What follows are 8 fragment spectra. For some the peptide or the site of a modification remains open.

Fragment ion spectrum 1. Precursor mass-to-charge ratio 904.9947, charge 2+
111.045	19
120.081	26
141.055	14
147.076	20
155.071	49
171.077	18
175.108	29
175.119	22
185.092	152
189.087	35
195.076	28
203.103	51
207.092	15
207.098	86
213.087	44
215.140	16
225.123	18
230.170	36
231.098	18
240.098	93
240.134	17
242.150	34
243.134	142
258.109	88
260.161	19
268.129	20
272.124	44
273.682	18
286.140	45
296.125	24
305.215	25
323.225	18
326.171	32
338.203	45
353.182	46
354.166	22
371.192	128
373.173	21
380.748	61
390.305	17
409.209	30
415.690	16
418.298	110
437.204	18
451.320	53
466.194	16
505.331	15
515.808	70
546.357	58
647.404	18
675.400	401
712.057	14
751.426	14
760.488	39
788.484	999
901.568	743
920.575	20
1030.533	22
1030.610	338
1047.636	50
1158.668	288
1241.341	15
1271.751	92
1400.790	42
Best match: [TMTpro]-IQEIIEQLETTTS (0.99)
Intensity explained: 81%
Precursor neutral mass: 1807.975 Da
Order not fixed by the main ion series: T12-S13
Assignments: 207.098 (y2); 418.298 (b1); 546.357 (b2); 675.400 (b3); 788.484 (b4); 901.568 (b5); 1030.610 (b6); 1158.668 (b7); 1271.751 (b8); 1400.790 (b9); 189.087 (y2-18); 390.305 (a1); 647.404 (a3); 760.488 (a4); 175.108 (int TT-28); 185.092 (int TT-18); 203.103 (int TT); 213.087 (int ET-18); 215.140 (int EI-28); 225.123 (int EI-18); 231.098 (int ET); 240.098 (int QE-18); 242.150 (int QL); 243.134 (int EI); 258.109 (int QE); 353.182 (int QEI-18); 371.192 (int QEI); 305.215 (intact tag)

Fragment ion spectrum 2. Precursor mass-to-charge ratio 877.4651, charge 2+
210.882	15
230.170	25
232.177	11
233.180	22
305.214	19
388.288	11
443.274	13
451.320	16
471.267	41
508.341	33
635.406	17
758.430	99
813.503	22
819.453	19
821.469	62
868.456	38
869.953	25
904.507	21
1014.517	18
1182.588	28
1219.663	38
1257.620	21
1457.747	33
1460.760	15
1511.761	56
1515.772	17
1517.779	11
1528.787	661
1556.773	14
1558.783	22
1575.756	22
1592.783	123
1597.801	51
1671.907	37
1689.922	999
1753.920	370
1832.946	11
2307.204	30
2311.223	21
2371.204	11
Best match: LSNRPAFM[Oxidation]PSEGK[TMTpro] (0.40); ISNRPAFM[Oxidation]PSEGK[TMTpro] (0.40)
The I/L forms fit the peaks equally well.
Precursor neutral mass: 1752.916 Da
Assignments for the leading candidate: 451.320 (y1); 508.341 (y2); 821.469 (y5); 471.267 (b4); 904.507 (y6-64); 1219.663 (y9-64); 1182.588 (b11-64); 443.274 (a4); 868.456 (parent-18^2); 1753.920 (parent); 305.214 (intact tag)

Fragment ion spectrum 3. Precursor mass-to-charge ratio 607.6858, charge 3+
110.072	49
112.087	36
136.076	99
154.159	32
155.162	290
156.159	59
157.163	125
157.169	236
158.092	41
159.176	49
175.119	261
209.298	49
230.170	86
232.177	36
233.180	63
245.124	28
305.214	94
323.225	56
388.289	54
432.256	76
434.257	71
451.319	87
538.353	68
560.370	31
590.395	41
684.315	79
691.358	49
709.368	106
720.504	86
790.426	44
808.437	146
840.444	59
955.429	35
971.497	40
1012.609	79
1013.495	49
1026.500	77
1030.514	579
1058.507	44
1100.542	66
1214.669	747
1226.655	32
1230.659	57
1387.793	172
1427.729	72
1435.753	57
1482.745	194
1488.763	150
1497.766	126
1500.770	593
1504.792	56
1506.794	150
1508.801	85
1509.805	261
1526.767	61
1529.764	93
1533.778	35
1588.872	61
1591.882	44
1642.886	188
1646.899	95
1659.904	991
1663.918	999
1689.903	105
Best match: [TMTpro]-ESSTVYELK[TMTpro]R with an M+1 precursor (0.85)
Intensity explained: 14%
Precursor neutral mass: 1820.036 Da (M+1 peak)
Order not fixed by the main ion series: S2-T4, L8-K9
Assignments: 175.119 (y1); 720.504 (y3); 1012.609 (y5); 434.257 (b1); 709.368 (b4); 808.437 (b5); 971.497 (b6); 1100.542 (b7); 158.092 (y1-17); 590.395 (y2-17); 691.358 (b4-18); 790.426 (b5-18); 112.087 (R-17 immonium); 136.076 (Y immonium); 305.214 (intact tag)

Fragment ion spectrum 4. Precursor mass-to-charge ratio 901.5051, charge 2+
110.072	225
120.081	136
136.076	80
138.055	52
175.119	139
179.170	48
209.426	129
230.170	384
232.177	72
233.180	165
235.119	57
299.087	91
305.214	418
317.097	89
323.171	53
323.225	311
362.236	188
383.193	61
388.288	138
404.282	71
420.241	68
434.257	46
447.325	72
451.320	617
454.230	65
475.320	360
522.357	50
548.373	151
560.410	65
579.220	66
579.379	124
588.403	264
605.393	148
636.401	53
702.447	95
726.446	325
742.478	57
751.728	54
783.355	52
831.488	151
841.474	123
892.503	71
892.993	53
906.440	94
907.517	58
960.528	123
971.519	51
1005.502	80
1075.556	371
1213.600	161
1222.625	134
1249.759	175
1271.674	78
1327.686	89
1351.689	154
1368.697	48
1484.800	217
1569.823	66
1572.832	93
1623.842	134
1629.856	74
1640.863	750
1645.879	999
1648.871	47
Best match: [TMTpro]-GLINEEDFQK[TMTpro] with an M+1 precursor (0.99)
Intensity explained: 37%
Precursor neutral mass: 1800.996 Da (M+1 peak)
Order not fixed by the main ion series: none
Assignments: 451.320 (y1); 579.379 (y2); 726.446 (y3); 841.474 (y4); 1213.600 (y7); 362.236 (b1); 475.320 (b2); 588.403 (b3); 702.447 (b4); 831.488 (b5); 960.528 (b6); 1075.556 (b7); 1222.625 (b8); 447.325 (a2); 560.410 (a3); 120.081 (F immonium); 305.214 (intact tag)

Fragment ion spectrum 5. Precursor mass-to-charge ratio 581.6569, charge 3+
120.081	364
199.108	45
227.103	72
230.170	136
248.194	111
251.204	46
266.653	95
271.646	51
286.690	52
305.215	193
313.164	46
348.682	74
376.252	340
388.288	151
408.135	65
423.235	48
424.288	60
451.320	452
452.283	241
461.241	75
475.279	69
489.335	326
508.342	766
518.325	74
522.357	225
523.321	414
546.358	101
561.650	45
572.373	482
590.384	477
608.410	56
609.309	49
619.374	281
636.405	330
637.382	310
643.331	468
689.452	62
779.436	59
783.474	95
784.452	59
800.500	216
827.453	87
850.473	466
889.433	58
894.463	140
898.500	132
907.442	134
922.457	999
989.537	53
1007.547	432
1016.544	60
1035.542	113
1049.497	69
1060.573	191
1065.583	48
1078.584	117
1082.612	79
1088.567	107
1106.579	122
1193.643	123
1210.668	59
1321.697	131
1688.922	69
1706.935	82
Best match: [TMTpro]-FALFDLAEGK[TMTpro] + an aluminium ion in place of three protons (+23.958 Da) (site open) (0.90)
Precursor neutral mass: 1741.949 Da
Assignments: 451.320 (y1); 508.342 (y2); 637.382 (y3); 452.283 (b1); 523.321 (b2); 636.405 (b3); 783.474 (b4); 922.457 (b5); 1035.542 (b6); 1106.579 (b7); 619.374 (y3-18); 1088.567 (b7-18); 424.288 (a1); 608.410 (a3); 894.463 (a5); 1007.547 (a6); 1078.584 (a7); 120.081 (F immonium); 305.215 (intact tag)

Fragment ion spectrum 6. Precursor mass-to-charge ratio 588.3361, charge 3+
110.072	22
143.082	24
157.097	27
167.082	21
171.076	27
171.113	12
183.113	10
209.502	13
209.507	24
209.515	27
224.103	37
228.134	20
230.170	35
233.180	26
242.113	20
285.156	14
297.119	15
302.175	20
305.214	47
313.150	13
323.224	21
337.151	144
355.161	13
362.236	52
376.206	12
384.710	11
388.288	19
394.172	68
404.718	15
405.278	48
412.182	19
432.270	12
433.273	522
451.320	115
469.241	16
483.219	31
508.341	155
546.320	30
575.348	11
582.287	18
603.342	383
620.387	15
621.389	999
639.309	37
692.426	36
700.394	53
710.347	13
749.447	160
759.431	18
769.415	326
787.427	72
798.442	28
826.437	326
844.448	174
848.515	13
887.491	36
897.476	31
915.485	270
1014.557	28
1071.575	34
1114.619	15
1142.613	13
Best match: [TMTpro]-GAP[Oxidation]GPSGAVGAP[Oxidation]GK[TMTpro] (0.90)
Intensity explained: 86%
Precursor neutral mass: 1761.986 Da
Order not fixed by the main ion series: none
Assignments: 451.320 (y1); 508.341 (y2); 621.389 (y3); 692.426 (y4); 749.447 (y5); 848.515 (y6); 362.236 (b1); 433.273 (b2); 546.320 (b3); 603.342 (b4); 700.394 (b5); 787.427 (b6); 844.448 (b7); 915.485 (b8); 1014.557 (b9); 1071.575 (b10); 1142.613 (b11); 769.415 (b6-18); 826.437 (b7-18); 897.476 (b8-18); 405.278 (a2); 575.348 (a4); 759.431 (a6); 887.491 (a8); 1114.619 (a11); 143.082 (int P[Oxidation]G-28); 157.097 (int VG); 171.076 (int P[Oxidation]G); 171.113 (int AV); 228.134 (int GAV); 242.113 (int AP[Oxidation]G); 285.156 (int GAVG); 313.150 (int PSGA); 355.161 (int P[Oxidation]GPS); 412.182 (int P[Oxidation]GPSG); 469.241 (int PSGAVG); 483.219 (int P[Oxidation]GPSGA); 305.214 (intact tag)

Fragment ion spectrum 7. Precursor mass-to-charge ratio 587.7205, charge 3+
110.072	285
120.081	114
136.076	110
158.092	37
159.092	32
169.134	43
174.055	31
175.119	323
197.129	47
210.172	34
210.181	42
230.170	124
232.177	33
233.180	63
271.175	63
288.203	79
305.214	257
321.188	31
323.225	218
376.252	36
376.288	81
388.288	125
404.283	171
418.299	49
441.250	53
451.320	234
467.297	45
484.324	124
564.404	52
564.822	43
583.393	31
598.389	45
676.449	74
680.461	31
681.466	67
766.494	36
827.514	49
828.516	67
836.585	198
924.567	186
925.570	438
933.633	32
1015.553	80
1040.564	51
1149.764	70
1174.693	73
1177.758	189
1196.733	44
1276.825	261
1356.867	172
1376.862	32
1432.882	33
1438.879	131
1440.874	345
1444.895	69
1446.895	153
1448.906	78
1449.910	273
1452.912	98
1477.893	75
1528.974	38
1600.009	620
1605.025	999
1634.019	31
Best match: [TMTpro]-VK[TMTpro]PPFVPVIR with an M+1 precursor (0.99)
Intensity explained: 37%
Precursor neutral mass: 1760.140 Da (M+1 peak)
Order not fixed by the main ion series: P4-F5, P7-V8
Assignments: 175.119 (y1); 288.203 (y2); 484.324 (y4); 583.393 (y5); 827.514 (y7); 924.567 (y8); 1356.867 (y9); 404.283 (b1); 836.585 (b2); 933.633 (b3); 1177.758 (b5); 1276.825 (b6); 158.092 (y1-17); 271.175 (y2-17); 467.297 (y4-17); 376.288 (a1); 1149.764 (a5); 441.250 (int PPFV); 120.081 (F immonium); 305.214 (intact tag); 828.516 (y7+i); 925.570 (y8+i)

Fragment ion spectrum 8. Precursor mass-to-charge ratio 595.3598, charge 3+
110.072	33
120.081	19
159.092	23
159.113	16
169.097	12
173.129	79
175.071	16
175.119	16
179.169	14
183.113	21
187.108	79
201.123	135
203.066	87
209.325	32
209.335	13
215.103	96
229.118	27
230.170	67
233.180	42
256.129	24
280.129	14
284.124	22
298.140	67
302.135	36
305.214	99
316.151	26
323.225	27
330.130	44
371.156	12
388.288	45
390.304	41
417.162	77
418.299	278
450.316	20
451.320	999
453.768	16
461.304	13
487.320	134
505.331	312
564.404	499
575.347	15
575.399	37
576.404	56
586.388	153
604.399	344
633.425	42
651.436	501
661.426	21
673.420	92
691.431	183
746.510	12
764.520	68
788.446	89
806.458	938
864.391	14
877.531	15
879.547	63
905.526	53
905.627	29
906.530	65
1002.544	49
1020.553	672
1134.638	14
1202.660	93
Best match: [TMTpro]-ISVSDVDLSLK[TMTpro] (0.75)
Precursor neutral mass: 1783.058 Da
Assignments: 451.320 (y1); 564.404 (y2); 651.436 (y3); 764.520 (y4); 879.547 (y5); 418.299 (b1); 505.331 (b2); 604.399 (b3); 691.431 (b4); 806.458 (b5); 905.526 (b6); 1020.553 (b7); 633.425 (y3-18); 746.510 (y4-18); 487.320 (b2-18); 586.388 (b3-18); 673.420 (b4-18); 788.446 (b5-18); 1002.544 (b7-18); 1202.660 (b9-18); 390.304 (a1); 576.404 (a3); 877.531 (a6); 159.113 (int SV-28); 169.097 (int SV-18); 173.129 (int LS-28); 175.071 (int SD-28); 183.113 (int LS-18); 187.108 (int SV); 201.123 (int LS); 203.066 (int SD); 215.103 (int DV); 229.118 (int DL); 284.124 (int VSD-18); 298.140 (int DLS-18); 302.135 (int VSD); 316.151 (int DLS); 330.130 (int DVD); 417.162 (int SDVD); 305.214 (intact tag)

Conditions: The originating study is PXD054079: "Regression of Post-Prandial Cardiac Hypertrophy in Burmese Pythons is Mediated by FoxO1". Sample: Python bivittatus. The protease here was trypsin. Data were collected on Q Exactive HF-X. Charge deconvolution was applied to those fragments whose charge was readable.